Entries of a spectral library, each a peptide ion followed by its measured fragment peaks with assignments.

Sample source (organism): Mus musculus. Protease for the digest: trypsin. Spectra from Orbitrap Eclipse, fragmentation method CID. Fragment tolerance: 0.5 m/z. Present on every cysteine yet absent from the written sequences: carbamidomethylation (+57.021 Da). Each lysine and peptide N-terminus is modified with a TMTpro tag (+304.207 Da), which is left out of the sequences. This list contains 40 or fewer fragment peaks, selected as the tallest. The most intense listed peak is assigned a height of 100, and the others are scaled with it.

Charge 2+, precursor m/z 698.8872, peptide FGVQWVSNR
376.2; 5 = y3+
451.4; 7
452.5; 11
538.3; 5
580.3; 6 = a3+
594.3; 9
608.3; 14 = b3+
636.7; 5
650.7; 16
661.3; 8 = y5+
663.8; 100
664.8; 7
674.9; 5
677.9; 12
681.4; 8
683.5; 13
686.5; 29
689.9; 20 = prec-H2O++
690.4; 15
724.5; 8
736.4; 19 = b4+
738.3; 5
789.4; 10 = y6+
795.5; 11
908.5; 6
922.5; 10 = b5+
945.4; 31 = y8+
1021.6; 19 = b6+
1050.5; 5
1092.5; 5
1108.5; 5 = b7+
1167.6; 9
1222.7; 6 = b8+
1235.6; 24
1236.6; 42
1237.6; 37
1238.5; 5
1240.6; 29
1241.6; 33
1242.6; 56
How sure: secure, 99%